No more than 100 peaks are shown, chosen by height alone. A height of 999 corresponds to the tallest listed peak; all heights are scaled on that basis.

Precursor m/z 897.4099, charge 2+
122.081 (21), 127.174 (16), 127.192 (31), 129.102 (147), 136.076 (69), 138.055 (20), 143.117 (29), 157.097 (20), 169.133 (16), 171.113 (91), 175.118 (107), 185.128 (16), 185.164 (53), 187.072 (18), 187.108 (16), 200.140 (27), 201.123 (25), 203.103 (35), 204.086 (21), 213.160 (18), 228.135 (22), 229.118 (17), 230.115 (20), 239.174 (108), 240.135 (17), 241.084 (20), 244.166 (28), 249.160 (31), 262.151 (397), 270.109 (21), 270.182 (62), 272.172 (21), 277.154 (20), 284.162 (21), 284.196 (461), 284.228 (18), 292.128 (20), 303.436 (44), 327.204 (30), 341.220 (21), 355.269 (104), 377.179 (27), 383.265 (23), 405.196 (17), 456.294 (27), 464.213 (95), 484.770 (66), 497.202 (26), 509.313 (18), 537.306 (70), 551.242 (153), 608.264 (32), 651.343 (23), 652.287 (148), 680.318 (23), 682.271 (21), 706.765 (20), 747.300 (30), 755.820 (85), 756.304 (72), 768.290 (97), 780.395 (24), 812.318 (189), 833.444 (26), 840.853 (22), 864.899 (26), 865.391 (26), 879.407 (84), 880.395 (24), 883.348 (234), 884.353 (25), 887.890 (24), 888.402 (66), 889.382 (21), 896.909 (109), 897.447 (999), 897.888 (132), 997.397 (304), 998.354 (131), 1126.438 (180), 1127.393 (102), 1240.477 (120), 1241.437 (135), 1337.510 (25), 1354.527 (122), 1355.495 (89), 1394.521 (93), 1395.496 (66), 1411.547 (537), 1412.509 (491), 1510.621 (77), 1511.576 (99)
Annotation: 175.118 y1; 262.151 y2; 377.179 y3; 464.213 y4; 551.242 y5; 652.287 y6; 812.318 y7; 883.348 y8; 997.397 y9; 1126.438 y10; 1240.477 y11; 1354.527 y12; 1411.547 y13; 1510.621 y14; 755.820 y14(2+); 840.853 y16(2+); 171.113 b2; 284.196 b3; 383.265 b4; 1337.510 y12-NH3; 1394.521 y13-NH3; 747.300 y14-NH3(2+); 537.306 b6-NH3; 651.343 b7-NH3; 780.395 b8-NH3; 143.117 a2; 355.269 a4; 888.402 parent-H2O(2+); 129.102 VG-CO internal; 157.097 VG internal; 185.164 IV-CO internal; 213.160 IV internal; 270.182 GIV internal; 327.204 GIVG internal; 884.353 y8 iso1
Peptide: IGIVGNNENAC(+57.02)TSSDSR, 0.99
PTMs: carbamidomethylation on C11; Intensity explained: 53%; Bond coverage: 16 of 16; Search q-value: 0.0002; Neutral mass: 1792.805 Da

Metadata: Cleavage enzyme: trypsin. The spectra were recorded with HCD fragmentation.